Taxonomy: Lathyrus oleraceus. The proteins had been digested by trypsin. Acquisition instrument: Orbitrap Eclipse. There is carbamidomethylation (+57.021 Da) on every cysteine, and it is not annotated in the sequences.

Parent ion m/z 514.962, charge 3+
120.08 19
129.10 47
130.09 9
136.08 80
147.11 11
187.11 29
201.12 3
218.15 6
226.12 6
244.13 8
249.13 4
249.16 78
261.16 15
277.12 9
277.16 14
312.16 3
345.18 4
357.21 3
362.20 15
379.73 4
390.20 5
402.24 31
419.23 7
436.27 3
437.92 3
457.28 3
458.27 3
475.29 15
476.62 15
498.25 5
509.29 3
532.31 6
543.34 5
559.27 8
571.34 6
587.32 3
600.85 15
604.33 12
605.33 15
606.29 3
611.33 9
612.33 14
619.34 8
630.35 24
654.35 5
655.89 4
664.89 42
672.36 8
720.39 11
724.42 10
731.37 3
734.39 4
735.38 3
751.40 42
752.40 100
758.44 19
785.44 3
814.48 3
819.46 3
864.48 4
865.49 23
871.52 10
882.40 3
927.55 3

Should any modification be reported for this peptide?
Nope.

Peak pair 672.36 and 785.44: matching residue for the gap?
A gap of 113.08 fits leucine or isoleucine (L/I), residue mass 113.08.

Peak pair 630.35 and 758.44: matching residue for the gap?
The gap equals 128.09 and corresponds to lysine (K), which has a residue mass of 128.09.

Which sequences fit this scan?
DVKDTILKDIPSAK
Posterior probability: 99%
Other contenders: none close

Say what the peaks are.
| m/z | ion |
|---|---|
| 147.11 | y1 |
| 218.15 | y2 |
| 402.24 | y4 |
| 630.35 | y6 |
| 758.44 | y7 |
| 379.73 | y7^2 |
| 871.52 | y8 |
| 436.27 | y8^2 |
| 543.34 | y10^2 |
| 600.85 | y11^2 |
| 664.89 | y12^2 |
| 476.62 | y13^3 |
| 559.27 | b5 |
| 672.36 | b6 |
| 785.44 | b7 |
| 457.28 | b8^2 |
| 129.10 | y1-18 |
| 130.09 | y1-17 |
| 201.12 | y2-17 |
| 249.16 | y5-18^2 |
| 655.89 | y12-18^2 |
| 654.35 | b6-18 |
| 187.11 | a2 |
| 509.29 | precursor-17^3 |
| 345.18 | int(KDT) |
| 357.21 | int(LKD) |